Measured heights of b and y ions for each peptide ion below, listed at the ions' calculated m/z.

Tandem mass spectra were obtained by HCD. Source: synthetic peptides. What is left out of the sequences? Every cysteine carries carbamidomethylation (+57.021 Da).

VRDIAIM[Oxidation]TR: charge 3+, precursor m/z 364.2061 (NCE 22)
175.12 3 y1
186.11 1 b3(2+)
212.10 3 y3(2+)
242.65 2 b4(2+)
256.18 1 b2
268.65 15 y4(2+)
276.17 17 y2
278.17 5 b5(2+)
304.17 3 y5(2+)
334.71 1 b6(2+)
371.20 15 b3
408.23 1 b7(2+)
423.20 79 y3
484.29 43 b4
496.27 2 y8(2+)
536.29 39 y4
555.32 100 b5
607.32 8 y5
668.41 10 b6

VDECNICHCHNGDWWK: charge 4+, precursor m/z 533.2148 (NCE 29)
147.11 43 y1
215.10 44 b2
333.19 22 y2
519.27 37 y3
551.73 11 y8(2+)
596.24 40 y13(3+)
620.26 35 y9(2+)
639.25 20 y14(3+)
677.59 100 y15(3+)
691.32 20 y5
700.27 79 y10(2+)
756.82 39 y11(2+)
813.84 63 y12(2+)
893.85 65 y13(2+)
899.33 4 b14(2+)
942.42 12 y7
1102.45 9 y8
1239.51 3 y9

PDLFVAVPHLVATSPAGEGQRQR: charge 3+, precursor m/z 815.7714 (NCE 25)
175.12 1 y1
213.09 9 b2
322.68 1 y5(2+)
326.17 18 b3
473.24 14 b4
545.31 1 b10(2+)
572.31 15 b5
629.32 1 y12(2+)
643.34 19 b6
644.36 6 y5
678.85 2 y13(2+)
724.40 1 b14(2+)
735.39 1 y14(2+)
742.41 17 b7
803.92 2 y15(2+)
852.45 100 y16(2+)
901.46 1 y8
901.48 1 b18(2+)
901.98 22 y17(2+)
937.50 56 y18(2+)
987.04 32 y19(2+)
1060.57 18 y20(2+)
1117.11 7 y21(2+)
1174.63 2 y22(2+)

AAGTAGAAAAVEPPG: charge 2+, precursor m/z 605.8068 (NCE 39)
143.08 4 b2
173.09 82 y2
200.10 5 b3
270.14 100 y3
301.15 2 b4
429.21 2 b6
500.25 7 b7
571.28 6 b8
642.32 7 b9
713.36 2 b10

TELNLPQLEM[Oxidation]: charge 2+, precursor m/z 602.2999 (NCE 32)
166.05 100 y1
231.10 27 b2
295.10 9 y2
344.18 12 b3
408.18 9 y3
458.22 17 b4
571.31 16 b5
633.29 46 y5
796.42 7 b7

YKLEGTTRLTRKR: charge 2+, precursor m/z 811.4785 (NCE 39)
175.12 100 y1
292.17 58 b2
303.21 34 y2
405.25 31 b3
534.29 11 b4
544.84 29 y9(2+)
660.38 26 b11(2+)
724.42 37 b12(2+)
1447.84 13 b12

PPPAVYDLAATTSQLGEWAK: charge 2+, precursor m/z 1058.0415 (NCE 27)
147.11 8 y1
195.11 8 b2
218.15 10 y2
363.20 9 b4
404.23 15 y3
462.27 17 b5
590.29 16 y5
625.33 11 b6
703.38 8 y6
740.36 24 b7
831.44 2 y7
853.45 4 b8
918.47 8 y8
924.48 10 b9
960.99 14 y18(2+)
995.52 11 b10
1009.52 100 y19(2+)
1019.52 10 y9
1096.57 4 b11
1120.56 14 y10
1191.60 19 y11
1262.64 18 y12
1375.72 19 y13
1490.75 12 y14
1653.81 17 y15
1711.85 3 b17
1920.97 10 y18

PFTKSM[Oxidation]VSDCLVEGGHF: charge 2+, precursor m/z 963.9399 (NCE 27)
303.15 39 y2
346.18 28 b3
417.19 83 y4
474.27 29 b4
546.23 80 y5
645.30 33 y6
841.88 100 y15(2+)
881.40 92 b16(2+)
918.41 41 y8
1009.47 28 b9
1120.47 37 y10
1453.61 29 y13

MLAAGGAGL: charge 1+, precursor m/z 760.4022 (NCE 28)
132.10 3 y1
189.12 23 y2
245.13 37 b2
260.16 15 y3
316.17 100 b3
317.18 13 y4
374.20 64 y5
387.21 33 b4
444.23 26 b5
445.24 66 y6
501.25 74 b6
516.28 48 y7
572.29 68 b7
629.31 50 b8